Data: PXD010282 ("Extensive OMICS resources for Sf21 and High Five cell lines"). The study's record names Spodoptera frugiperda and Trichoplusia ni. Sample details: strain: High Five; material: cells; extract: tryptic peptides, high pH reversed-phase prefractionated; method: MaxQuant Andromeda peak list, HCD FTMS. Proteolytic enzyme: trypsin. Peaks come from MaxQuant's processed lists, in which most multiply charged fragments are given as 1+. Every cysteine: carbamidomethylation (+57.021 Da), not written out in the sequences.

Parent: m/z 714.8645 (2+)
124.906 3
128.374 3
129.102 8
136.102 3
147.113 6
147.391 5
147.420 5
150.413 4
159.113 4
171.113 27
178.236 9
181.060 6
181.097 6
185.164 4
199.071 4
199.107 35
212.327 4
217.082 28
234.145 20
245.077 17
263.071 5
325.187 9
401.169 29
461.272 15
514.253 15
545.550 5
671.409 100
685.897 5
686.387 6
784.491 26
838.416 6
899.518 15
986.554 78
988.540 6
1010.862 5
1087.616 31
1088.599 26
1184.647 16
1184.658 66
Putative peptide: DEPTSDLPLNLSK
Estimated confidence: high, 99%
Formula: C61H101N15O24
Calculated monoisotopic mass: 1427.7144 Da
Precursor error: +0.0 ppm
Explained intensity: 68%
Bonds covered: 8 of 12
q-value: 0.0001
Interpreted peaks:
129.102  y1-H2O
147.113  y1
171.113  internal PT-CO
181.097  internal PT-H2O
199.107  internal PT
217.082  a2
234.145  y2
245.077  b2
325.187  internal PLN
401.169  internal PTSD
461.272  y4
514.253  internal PTSDL
671.409  y6
784.491  y7
899.518  y8
986.554  y9
1184.647  y11